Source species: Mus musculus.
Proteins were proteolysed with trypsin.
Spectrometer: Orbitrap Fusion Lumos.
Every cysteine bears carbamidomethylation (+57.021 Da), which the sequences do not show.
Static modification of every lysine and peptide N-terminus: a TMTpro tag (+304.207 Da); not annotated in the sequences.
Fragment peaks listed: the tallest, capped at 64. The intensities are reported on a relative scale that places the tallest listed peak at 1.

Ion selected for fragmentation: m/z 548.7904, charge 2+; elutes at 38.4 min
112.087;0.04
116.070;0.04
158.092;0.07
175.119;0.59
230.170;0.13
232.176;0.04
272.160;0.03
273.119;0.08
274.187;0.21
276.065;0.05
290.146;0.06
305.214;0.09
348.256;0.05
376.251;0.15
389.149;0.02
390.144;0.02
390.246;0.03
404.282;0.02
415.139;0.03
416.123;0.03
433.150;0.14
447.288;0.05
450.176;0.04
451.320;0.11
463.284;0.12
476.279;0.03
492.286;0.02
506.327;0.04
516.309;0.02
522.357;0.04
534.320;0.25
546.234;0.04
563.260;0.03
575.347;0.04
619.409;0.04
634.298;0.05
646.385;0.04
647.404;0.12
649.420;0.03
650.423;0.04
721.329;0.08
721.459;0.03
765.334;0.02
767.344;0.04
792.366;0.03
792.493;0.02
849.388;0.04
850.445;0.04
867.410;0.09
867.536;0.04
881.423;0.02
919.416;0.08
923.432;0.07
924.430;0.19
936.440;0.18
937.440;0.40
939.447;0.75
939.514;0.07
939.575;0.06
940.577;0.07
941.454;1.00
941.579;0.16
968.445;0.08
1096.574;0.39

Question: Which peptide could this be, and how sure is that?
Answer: ASALCDR
Posterior probability: 0.99

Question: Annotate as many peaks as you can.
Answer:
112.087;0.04 imm. R-NH3
116.070;0.04 n/a
158.092;0.07 y1-NH3
175.119;0.59 y1
230.170;0.13 n/a
232.176;0.04 n/a
272.160;0.03 internal SAL
273.119;0.08 y2-NH3
274.187;0.21 n/a
276.065;0.05 n/a
290.146;0.06 y2
305.214;0.09 intact tag
348.256;0.05 a1
376.251;0.15 b1
389.149;0.02 internal LCD
390.144;0.02 n/a
390.246;0.03 n/a
404.282;0.02 n/a
415.139;0.03 n/a
416.123;0.03 n/a
433.150;0.14 y3-NH3
447.288;0.05 n/a
450.176;0.04 y3
451.320;0.11 n/a
463.284;0.12 b2
476.279;0.03 n/a
492.286;0.02 n/a
506.327;0.04 a3
516.309;0.02 b3-H2O
522.357;0.04 n/a
534.320;0.25 b3
546.234;0.04 y4-NH3
563.260;0.03 y4
575.347;0.04 n/a
619.409;0.04 a4
634.298;0.05 y5
646.385;0.04 n/a
647.404;0.12 b4
649.420;0.03 n/a
650.423;0.04 n/a
721.329;0.08 y6
721.459;0.03 n/a
765.334;0.02 n/a
767.344;0.04 n/a
792.366;0.03 n/a
792.493;0.02 n/a
849.388;0.04 n/a
850.445;0.04 n/a
867.410;0.09 n/a
867.536;0.04 n/a
881.423;0.02 n/a
919.416;0.08 n/a
923.432;0.07 n/a
924.430;0.19 n/a
936.440;0.18 n/a
937.440;0.40 n/a
939.447;0.75 n/a
939.514;0.07 n/a
939.575;0.06 n/a
940.577;0.07 n/a
941.454;1.00 n/a
941.579;0.16 n/a
968.445;0.08 n/a
1096.574;0.39 parent

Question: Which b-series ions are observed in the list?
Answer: b1, b2, b3 and b4.